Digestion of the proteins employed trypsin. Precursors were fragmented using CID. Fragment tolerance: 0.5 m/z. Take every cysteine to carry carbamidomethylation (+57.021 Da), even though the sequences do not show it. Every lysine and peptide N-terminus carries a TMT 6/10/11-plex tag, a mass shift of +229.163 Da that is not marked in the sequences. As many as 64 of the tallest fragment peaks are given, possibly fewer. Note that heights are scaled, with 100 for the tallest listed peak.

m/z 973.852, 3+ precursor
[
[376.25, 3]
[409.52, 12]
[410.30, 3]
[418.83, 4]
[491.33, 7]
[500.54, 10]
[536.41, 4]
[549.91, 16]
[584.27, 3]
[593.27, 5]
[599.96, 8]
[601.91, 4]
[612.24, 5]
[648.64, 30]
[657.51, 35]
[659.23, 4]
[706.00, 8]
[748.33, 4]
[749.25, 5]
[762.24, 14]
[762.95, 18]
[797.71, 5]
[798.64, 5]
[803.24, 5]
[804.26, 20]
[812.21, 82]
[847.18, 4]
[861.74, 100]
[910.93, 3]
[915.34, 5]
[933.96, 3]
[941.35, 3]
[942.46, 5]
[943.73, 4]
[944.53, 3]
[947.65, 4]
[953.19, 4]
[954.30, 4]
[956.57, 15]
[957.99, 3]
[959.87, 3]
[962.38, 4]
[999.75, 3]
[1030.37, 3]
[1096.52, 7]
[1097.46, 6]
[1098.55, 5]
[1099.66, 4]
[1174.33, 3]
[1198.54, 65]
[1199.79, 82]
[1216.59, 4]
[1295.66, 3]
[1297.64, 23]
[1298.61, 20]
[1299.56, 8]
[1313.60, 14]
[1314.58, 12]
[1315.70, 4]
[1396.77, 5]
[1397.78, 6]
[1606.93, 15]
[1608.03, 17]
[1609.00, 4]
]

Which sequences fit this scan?
LPGDHSYVSQPLVVPADQQLEIER - 0.99

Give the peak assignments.
* 659.23 = y5
* 915.34 = y7
* 1030.37 = y8
* 1198.54 = y10
* 599.96 = y10²⁺
* 1297.64 = y11
* 1396.77 = y12
* 1606.93 = y14
* 804.26 = y14²⁺
* 612.24 = b4
* 749.25 = b5
* 418.83 = b6²⁺
* 500.54 = b7²⁺
* 549.91 = b8²⁺
* 593.27 = b9²⁺
* 1313.60 = b10
* 657.51 = b10²⁺
* 706.00 = b11²⁺
* 762.24 = b12²⁺
* 812.21 = b13²⁺
* 861.74 = b14²⁺
* 1295.66 = b10-H2O
* 1298.61 = y11 isotope
* 1314.58 = b10 isotope
* 1608.03 = y14 isotope

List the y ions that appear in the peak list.
y5, y7, y8, y10, y11, y12 and y14.

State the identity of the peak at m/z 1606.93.
Assignment for m/z 1606.93: y14, i.e. the last 14 residues (PLVVPADQQLEIER), charge 1+.

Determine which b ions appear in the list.
b4, b5, b6, b7, b8, b9, b10, b11, b12, b13 and b14.